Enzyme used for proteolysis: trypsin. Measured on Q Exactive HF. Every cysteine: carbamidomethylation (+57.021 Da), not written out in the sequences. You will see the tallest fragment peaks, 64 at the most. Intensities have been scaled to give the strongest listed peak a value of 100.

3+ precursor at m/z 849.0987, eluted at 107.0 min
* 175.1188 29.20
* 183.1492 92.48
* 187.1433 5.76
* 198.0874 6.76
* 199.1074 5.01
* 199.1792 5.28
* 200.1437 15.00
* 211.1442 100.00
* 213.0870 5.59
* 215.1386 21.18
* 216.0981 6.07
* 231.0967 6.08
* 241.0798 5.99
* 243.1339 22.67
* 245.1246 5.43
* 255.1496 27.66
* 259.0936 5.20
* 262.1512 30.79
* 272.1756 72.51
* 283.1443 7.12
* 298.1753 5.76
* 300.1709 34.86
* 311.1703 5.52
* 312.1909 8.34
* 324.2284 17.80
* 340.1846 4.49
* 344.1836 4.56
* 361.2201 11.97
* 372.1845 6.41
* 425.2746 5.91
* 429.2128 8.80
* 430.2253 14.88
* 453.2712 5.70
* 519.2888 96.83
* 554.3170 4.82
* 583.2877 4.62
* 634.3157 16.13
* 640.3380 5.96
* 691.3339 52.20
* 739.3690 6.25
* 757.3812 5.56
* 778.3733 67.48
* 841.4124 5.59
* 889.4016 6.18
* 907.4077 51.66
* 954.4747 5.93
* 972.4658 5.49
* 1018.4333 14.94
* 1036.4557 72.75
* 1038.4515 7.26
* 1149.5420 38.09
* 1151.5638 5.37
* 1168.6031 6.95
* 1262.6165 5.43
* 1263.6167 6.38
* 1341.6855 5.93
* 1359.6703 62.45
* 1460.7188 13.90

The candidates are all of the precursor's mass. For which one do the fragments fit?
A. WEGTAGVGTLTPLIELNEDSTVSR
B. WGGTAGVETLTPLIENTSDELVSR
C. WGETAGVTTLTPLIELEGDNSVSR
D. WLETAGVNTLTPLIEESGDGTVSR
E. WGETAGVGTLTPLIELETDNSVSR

D
Per candidate, the matched b and y ions number 7 for A, 6 for B, 3 for C, 17 for D and 8 for E.

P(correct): 0.99
What each peak is: 175.1188 is y1, 183.1492 is int. PL-CO, 187.1433 is int. TL-CO, 198.0874 is int. NT-H2O, 199.1074 is int. TP, 211.1442 is int. PL, 213.0870 is int. ET-H2O, 215.1386 is int. TL, 216.0981 is int. NT, 231.0967 is int. ET, 241.0798 is int. EE-H2O, 243.1339 is int. LE, 245.1246 is y2-NH3, 259.0936 is int. EE, 262.1512 is y2, 272.1756 is a2, 300.1709 is b2, 312.1909 is int. LTP, 324.2284 is int. PLI, 344.1836 is int. LET, 361.2201 is y3, 372.1845 is int. GVNT, 425.2746 is int. LTPL, 429.2128 is b3, 453.2712 is int. PLIE, 519.2888 is y5, 583.2877 is b5-H2O, 634.3157 is y6, 691.3339 is y7, 739.3690 is b7-H2O, 757.3812 is b7, 778.3733 is y8, 889.4016 is y9-H2O, 907.4077 is y9, 954.4747 is b9-H2O, 972.4658 is b9, 1018.4333 is y10-H2O, 1036.4557 is y10, 1149.5420 is y11, 1168.6031 is b11-H2O, 1262.6165 is y12, 1263.6167 is y12 iso1, 1341.6855 is y13-H2O, 1359.6703 is y13, 1460.7188 is y14